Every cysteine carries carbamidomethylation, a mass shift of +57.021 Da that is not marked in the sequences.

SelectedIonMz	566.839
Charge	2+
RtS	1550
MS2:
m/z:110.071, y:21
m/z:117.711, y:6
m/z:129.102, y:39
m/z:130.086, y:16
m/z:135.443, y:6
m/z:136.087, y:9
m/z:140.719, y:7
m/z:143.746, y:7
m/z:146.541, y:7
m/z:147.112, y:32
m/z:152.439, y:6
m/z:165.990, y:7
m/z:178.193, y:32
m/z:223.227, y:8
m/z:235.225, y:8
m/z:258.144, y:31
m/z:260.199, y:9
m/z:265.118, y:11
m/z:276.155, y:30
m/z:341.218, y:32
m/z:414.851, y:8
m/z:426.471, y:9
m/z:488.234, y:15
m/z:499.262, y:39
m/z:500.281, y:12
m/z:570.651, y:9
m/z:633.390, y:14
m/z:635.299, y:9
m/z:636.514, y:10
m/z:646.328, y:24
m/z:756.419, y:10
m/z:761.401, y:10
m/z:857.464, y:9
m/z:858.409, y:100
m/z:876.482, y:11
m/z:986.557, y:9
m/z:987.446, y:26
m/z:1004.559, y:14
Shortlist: {"KKQDPYLLK": 0.99}
Chemical formula: C53H89N13O14
Matched intensity: 24%
Bond coverage: 5 of 8
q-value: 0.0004
Residues the ladder does not order: Q3-D4, P5-L7
Marked peaks:
129.102 → y1-H2O
130.086 → y1-NH3
147.112 → y1
260.199 → y2
500.281 → b4
633.390 → y5
876.482 → y7
986.557 → b8
1004.559 → y8
Further peaks fit a co-eluting peptide: LRNDFPDEK (2+), giving y2 276.155, y4 488.234, b4 499.262, y5 635.299, b5 646.328, b7 858.409, b8 987.446

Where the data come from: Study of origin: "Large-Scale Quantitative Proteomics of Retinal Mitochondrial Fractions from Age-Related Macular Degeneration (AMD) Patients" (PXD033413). Origin (species): Homo sapiens. Conditions of this sample: material: retinal pigment epithelium, organelle-enriched fraction; clinical group: no AMD (Minnesota Grading System stage 1). The protease here was trypsin. The data come from Orbitrap Fusion Lumos.